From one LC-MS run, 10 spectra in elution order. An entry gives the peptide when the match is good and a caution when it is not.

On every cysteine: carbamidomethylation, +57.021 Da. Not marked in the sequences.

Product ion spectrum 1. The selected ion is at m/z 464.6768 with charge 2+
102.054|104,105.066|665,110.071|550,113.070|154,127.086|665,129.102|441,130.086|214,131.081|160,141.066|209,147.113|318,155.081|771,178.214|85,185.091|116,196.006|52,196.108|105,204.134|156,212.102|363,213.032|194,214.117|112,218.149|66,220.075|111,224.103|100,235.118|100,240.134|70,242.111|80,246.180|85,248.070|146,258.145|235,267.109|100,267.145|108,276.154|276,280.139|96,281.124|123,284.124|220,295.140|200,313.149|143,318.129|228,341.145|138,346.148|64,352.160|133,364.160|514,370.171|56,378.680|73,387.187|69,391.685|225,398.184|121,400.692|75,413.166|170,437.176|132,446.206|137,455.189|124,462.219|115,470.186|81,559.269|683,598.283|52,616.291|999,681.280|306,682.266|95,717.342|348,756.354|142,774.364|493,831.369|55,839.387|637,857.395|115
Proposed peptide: SCPEHPSD
Assignment confidence: 35%
Not ruled out: none
What each peak is: 318.129 y3 +PSD, 455.189 y4 +H, 681.280 y6 +PE, 341.145 y6(2+), 248.070 b2 +SC, 437.176 y4-18, 220.075 a2, 102.054 imm E, 110.071 imm H

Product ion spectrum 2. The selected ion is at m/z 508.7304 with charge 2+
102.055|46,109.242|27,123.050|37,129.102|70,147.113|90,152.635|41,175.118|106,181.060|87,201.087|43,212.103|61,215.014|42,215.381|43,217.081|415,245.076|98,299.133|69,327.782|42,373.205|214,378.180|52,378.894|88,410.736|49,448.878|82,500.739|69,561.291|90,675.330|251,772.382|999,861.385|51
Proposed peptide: DEPNSTPEK
Assignment confidence: 85%
Not ruled out: none
Precursor mass error: +0.4 ppm; Cleavages seen: 5 of 8; Stretches of unproven order: D1-E2, S5-T6, P7-E8
What each peak is: 147.113 y1 +K, 373.205 y3 +PE, 561.291 y5 +ST, 675.330 y6 +N, 772.382 y7 +P, 245.076 b2 +DE, 129.102 y1-18, 378.180 y7-17(2+), 217.081 a2, 212.103 PN internal, 299.133 PNS internal, 102.055 imm E

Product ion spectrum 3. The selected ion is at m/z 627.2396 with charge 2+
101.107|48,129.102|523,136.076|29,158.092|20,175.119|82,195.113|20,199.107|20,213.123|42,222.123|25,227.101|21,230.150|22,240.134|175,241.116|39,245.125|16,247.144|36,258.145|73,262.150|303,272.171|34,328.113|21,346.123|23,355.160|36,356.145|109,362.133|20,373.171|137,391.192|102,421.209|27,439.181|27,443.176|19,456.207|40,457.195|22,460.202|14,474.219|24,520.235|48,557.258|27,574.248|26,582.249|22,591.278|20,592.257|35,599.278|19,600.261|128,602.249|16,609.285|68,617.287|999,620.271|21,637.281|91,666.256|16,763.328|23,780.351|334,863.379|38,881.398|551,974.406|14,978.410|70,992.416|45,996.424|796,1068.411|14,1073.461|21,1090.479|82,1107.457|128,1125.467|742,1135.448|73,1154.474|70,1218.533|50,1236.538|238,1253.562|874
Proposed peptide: not identified
Part of the spectrum fits: KEDTYPEESR, charge 2, m/z 627.29; its peaks: 175.119 y1, 258.145 b2, 262.150 y2, 373.171 b3, 391.192 y3, 474.219 b4, 520.235 y4, 617.287 y5, 637.281 b5, 780.351 y6, 863.379 b7, 881.398 y7, 992.416 b8, 996.424 y8, 1125.467 y9

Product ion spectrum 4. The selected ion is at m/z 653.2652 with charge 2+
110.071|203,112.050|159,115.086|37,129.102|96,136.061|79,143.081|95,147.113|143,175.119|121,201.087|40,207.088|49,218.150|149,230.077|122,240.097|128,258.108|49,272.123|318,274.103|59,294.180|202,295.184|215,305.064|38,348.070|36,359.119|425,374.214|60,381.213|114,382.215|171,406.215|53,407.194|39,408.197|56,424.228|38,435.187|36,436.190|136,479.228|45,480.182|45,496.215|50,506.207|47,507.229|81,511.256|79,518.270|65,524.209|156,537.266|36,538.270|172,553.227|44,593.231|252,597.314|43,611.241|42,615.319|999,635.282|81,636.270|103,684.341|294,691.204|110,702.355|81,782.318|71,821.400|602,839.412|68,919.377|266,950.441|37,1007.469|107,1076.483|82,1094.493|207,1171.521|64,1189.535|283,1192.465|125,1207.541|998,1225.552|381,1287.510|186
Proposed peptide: unidentified

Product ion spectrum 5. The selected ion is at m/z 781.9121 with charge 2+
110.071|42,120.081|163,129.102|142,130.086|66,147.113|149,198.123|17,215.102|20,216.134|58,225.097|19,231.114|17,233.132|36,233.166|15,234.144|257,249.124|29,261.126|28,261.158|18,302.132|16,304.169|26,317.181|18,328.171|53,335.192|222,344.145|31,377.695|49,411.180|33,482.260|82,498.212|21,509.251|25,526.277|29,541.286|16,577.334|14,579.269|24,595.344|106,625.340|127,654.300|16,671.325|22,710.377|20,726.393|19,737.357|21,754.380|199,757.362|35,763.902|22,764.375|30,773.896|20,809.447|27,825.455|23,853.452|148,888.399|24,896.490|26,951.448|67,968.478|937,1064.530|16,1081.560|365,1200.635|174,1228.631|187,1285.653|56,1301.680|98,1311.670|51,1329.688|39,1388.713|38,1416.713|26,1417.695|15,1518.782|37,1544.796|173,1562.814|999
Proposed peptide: no confident match

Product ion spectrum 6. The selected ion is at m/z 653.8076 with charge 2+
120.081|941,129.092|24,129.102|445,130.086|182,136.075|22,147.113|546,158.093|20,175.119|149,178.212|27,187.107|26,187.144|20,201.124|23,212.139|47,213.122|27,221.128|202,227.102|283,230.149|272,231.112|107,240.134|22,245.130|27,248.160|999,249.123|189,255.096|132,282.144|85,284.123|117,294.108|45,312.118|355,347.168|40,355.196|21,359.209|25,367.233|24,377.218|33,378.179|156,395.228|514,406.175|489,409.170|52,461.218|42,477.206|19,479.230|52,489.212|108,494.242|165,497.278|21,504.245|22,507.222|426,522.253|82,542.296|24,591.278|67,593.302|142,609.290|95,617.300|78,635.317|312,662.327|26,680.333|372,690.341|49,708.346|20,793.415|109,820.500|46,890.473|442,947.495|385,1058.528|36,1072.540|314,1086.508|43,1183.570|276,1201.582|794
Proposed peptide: no reliable match

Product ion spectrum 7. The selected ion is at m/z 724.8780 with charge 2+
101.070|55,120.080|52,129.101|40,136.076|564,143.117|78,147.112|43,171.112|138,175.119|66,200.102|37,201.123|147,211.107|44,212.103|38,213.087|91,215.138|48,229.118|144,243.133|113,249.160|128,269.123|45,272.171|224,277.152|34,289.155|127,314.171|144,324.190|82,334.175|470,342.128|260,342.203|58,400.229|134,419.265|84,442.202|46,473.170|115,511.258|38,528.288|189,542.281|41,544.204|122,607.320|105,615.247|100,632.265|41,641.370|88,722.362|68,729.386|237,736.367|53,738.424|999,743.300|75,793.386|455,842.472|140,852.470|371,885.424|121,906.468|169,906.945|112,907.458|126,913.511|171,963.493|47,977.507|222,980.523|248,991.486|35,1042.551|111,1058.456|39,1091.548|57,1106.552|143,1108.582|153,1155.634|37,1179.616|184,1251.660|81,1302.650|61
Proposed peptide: unidentified

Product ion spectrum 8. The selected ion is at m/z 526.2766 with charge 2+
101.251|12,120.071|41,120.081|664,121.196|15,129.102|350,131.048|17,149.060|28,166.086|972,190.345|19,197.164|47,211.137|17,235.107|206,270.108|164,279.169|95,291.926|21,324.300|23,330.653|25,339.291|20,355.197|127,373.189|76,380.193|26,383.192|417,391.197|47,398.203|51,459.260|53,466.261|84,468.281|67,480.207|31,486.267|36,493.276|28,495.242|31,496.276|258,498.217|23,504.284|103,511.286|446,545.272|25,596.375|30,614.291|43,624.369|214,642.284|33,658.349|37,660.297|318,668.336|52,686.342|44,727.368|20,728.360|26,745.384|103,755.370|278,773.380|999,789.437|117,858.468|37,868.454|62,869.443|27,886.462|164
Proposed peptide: NRRQSMLF
Assignment confidence: 35%
Not ruled out: none
What each peak is: 166.086 y1 +F, 279.169 y2 +L, 773.380 b6, 886.462 b7 +L, 755.370 b6-18, 868.454 b7-18, 869.443 b7-17, 745.384 a6, 858.468 a7, 120.081 imm F

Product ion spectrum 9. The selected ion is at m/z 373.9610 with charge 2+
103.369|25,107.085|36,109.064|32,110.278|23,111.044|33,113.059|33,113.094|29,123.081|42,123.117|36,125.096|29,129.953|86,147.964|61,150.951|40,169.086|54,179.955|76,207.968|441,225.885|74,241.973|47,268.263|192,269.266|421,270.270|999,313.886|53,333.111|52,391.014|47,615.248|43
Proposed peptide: unassigned

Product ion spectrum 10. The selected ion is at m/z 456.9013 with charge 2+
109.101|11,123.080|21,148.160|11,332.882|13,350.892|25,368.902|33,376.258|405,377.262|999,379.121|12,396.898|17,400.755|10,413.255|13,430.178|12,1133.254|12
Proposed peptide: not identified

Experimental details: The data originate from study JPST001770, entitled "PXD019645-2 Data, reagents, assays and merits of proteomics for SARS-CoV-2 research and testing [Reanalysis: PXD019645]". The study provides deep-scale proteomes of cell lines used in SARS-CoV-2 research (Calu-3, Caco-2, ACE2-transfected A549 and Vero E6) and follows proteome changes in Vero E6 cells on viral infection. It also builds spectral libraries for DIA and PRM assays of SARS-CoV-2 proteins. Cleaved with trypsin. For these measurements the instrument was Orbitrap Fusion Lumos.